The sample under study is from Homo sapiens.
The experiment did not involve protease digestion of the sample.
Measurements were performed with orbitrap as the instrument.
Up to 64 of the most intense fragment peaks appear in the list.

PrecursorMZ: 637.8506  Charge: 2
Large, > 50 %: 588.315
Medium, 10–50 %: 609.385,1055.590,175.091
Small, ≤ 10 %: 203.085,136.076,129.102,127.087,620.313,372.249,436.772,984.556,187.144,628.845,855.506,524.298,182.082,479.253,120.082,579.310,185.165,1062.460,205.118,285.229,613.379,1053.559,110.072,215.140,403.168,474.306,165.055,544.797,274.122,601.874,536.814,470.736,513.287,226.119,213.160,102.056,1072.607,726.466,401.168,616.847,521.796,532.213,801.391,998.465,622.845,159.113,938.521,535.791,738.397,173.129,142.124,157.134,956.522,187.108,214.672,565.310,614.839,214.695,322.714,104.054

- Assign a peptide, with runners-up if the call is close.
  1) AMAEEIRRLSV, 99%

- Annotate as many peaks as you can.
  y9-NH3 at 1055.590, a2 at 175.091, b2 at 203.085, y6(2+) at 372.249, y7(2+) at 436.772, y8-NH3 at 984.556, precursor-H2O(2+) at 628.845, y7-NH3 at 855.506, b8(2+) at 479.253, b10(2+) at 579.310, y2 at 205.118, y5-NH3 at 613.379, b9-NH3 at 1053.559, b4 at 403.168, y4 at 474.306, b3 at 274.122, y9(2+) at 536.814, b8-NH3(2+) at 470.736, imm(E) at 102.056, y9 at 1072.607, y6-NH3 at 726.466, b5 at 532.213, b7 at 801.391, b9(2+) at 535.791, y2-H2O at 187.108, imm(M) at 104.054

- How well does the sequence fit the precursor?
  The error is +4.2 ppm relative to the theoretical m/z of 637.8479.

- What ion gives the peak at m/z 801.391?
  mz=801.391; ion=b7; description=the first 7 residues (AMAEEIR), charge 1+

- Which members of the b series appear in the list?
  b2, b3, b4, b5, b7, b8, b9 and b10.

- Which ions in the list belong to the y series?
  y2, y4, y6, y7 and y9.